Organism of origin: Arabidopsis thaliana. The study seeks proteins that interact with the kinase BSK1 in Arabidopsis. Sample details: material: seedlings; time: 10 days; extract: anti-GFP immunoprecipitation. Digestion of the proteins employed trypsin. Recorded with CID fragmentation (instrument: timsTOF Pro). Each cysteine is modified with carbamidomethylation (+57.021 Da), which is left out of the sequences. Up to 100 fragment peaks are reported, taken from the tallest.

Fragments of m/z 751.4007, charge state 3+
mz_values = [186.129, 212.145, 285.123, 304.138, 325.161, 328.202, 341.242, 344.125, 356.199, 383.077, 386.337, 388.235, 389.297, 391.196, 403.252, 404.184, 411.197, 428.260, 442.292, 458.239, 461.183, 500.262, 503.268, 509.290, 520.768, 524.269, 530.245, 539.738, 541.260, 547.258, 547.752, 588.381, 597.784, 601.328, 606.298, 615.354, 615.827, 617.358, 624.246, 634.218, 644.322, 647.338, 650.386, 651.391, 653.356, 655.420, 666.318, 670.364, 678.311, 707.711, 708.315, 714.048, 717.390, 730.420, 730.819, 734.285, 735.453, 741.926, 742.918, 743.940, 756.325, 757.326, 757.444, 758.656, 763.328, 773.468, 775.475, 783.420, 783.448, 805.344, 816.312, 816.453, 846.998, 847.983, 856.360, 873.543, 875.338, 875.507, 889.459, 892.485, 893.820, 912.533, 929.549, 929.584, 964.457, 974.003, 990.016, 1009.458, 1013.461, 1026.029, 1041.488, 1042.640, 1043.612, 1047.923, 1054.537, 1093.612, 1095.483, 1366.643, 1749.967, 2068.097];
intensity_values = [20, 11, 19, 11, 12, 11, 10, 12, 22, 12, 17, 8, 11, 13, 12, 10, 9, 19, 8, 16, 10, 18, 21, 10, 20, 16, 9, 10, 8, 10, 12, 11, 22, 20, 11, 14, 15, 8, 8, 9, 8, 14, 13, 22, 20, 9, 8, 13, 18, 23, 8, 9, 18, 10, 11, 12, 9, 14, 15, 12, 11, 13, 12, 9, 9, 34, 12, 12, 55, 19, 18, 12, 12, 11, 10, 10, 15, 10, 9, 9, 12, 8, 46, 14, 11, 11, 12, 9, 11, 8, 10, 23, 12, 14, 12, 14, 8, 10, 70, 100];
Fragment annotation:
- 588.381: y5
- 773.468: y7 +AN
- 929.549: y9 +GV
- 1042.640: y10 +L
- 650.386: y13++ +SAV
- 1749.967: y17
- 2068.097: y20 +GNF
- 356.199: b4
- 503.268: b5 +F
- 428.260: y8-NH3++
- 912.533: y9-NH3
- 1026.029: y20-NH3++
- 644.322: b7-NH3
- 328.202: a4
Candidates, best first:
1. IAGNFGTYESAVLGVANAEKLK	90%
Theoretical neutral mass: 2251.1848 Da
Error: -2.0 ppm
Matched intensity: 26%
Cleavages seen: 8 of 21
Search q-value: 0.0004
Neutral mass: 2251.180 Da
Order taken from the database: I1-A2, G3-N4, G6-E9, S10-V12, G14-V15, A16-N17, A18-K22